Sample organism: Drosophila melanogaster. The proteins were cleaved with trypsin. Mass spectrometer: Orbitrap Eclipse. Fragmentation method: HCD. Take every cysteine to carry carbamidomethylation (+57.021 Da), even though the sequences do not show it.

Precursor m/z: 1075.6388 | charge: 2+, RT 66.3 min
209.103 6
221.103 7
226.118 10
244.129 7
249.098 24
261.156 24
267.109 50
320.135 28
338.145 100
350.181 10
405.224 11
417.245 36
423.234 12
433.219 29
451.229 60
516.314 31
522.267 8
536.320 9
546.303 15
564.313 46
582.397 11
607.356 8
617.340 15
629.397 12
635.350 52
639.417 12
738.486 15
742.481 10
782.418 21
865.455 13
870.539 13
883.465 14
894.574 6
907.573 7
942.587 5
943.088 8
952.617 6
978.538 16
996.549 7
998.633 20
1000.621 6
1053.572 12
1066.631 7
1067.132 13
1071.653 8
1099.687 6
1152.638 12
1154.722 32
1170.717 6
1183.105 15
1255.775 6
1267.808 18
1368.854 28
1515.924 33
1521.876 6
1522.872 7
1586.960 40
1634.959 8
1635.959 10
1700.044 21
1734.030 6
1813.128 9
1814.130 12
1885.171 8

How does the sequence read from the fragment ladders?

The 2+ precursor at m/z 1075.6388 corresponds to a neutral mass of 2149.263 Da.

Series: y; read from: C-terminus; start: water plus a proton (19.018):
y2 261.156: +242.138 = a gap that could be E + L/I, or K + N
y(n) 417.245: +156.089 = a gap that could be R, or G + V
y(n) 516.314: +99.069 = V
y(n) 629.397: +113.083 = L/I
y(n) 742.481: +113.084 = L/I
y(n) 870.539: +128.058 = Q
y(n) 998.633: +128.094 = K
y(n) 1154.722: +156.089 = a gap that could be R, or G + V
y(n) 1267.808: +113.086 = L/I
y(n) 1368.854: +101.046 = T
y(n) 1515.924: +147.070 = F
y(n) 1586.960: +71.036 = A
y(n) 1700.044: +113.084 = L/I
y(n) 1813.128: +113.084 = L/I
From the final y ion to the whole peptide (MH+): 337.14 = a gap (residues unknown)

b series, reading in from the N-terminus, initial value a proton (1.007):
b2 267.109: +266.102 = a gap that could be E + H
b3 338.145: +71.036 = A
b4 451.229: +113.084 = L/I
b5 564.313: +113.084 = L/I
b6 635.350: +71.037 = A
b7 782.418: +147.068 = F
b8 883.465: +101.047 = T
b9 996.549: +113.084 = L/I
b10 1053.572: +57.023 = G
b11 1152.638: +99.066 = V
b(n) 1521.876: +369.238 = a gap (residues unknown)
b(n) 1634.959: +113.083 = L/I
b(n) 1734.030: +99.071 = V

Result: {266.102}ALLAFTLGVKQLLV{156.089}{242.138}, incomplete where a mass is shown. L is written for L/I.

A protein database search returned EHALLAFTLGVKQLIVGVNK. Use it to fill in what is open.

266.102: EH, 266.102 by calculation
156.089: GV, 156.090 by calculation
242.138: NK, 242.138 by calculation
The whole peptide comes to 2149.262 Da, against 2149.263 measured.

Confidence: 99%
Fragment matches: 261.156 y2 +NK | 417.245 y4 +GV | 516.314 y5 +V | 629.397 y6 +I | 742.481 y7 +L | 870.539 y8 +Q | 998.633 y9 +K | 1154.722 y11 +GV | 1267.808 y12 +L | 1368.854 y13 +T | 1515.924 y14 +F | 1586.960 y15 +A | 1700.044 y16 +L | 1813.128 y17 +L | 942.587 y18²⁺ +A | 267.109 b2 +EH | 338.145 b3 +A | 451.229 b4 +L | 564.313 b5 +L | 635.350 b6 +A | 782.418 b7 +F | 883.465 b8 +T | 996.549 b9 +L | 1053.572 b10 +G | 1152.638 b11 +V | 1521.876 b14 +KQL | 1634.959 b15 +I | 1734.030 b16 +V | 244.129 y2-NH3 | 249.098 b2-H2O | 320.135 b3-H2O | 433.219 b4-H2O | 546.303 b5-H2O | 617.340 b6-H2O | 865.455 b8-H2O | 978.538 b9-H2O | 423.234 a4 | 536.320 a5 | 607.356 a6 | 1066.631 prec-H2O²⁺ | 1067.132 prec-NH3²⁺ | 209.103 internal-HA | 943.088 y18²⁺ iso1 | 1522.872 b14 iso1 | 1635.959 b15 iso1 | 1814.130 y17 iso1